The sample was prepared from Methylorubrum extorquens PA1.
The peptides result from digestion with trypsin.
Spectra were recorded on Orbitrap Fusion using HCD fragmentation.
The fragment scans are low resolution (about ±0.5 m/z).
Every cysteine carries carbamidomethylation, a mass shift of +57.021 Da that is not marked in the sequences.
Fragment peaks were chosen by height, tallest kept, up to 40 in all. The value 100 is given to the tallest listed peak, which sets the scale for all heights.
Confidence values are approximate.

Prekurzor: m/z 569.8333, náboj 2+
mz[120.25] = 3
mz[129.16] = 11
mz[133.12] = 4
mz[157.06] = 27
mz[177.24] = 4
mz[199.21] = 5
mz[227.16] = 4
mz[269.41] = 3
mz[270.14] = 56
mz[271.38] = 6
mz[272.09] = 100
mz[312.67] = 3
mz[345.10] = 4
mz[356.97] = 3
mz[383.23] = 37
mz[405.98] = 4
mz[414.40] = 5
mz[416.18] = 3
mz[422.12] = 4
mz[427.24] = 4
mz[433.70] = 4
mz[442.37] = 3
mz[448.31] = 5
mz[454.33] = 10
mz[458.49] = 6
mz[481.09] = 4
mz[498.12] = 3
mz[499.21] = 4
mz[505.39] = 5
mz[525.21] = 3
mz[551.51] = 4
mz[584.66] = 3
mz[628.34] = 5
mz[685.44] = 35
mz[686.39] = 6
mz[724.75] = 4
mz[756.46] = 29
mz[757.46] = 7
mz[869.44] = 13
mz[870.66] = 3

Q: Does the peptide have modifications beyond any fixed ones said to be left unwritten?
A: Yes. To be listed: carbamylation on the N-terminus.

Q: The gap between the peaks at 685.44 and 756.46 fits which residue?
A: gap=71.02; residue=alanine (A); residue mass=71.04

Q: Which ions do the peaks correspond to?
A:
272.09  y2
628.34  y6
685.44  y7
756.46  y8
869.44  y9
157.06  b1
270.14  b2
383.23  b3
454.33  b4
129.16  a1
686.39  y7 M+1
757.46  y8 M+1

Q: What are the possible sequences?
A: [Carbamyl]-LLLAGGLADPR, 0.90

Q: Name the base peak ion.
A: At m/z 272.09 the ion is y2, which denotes the last 2 residues (PR), charge 1+.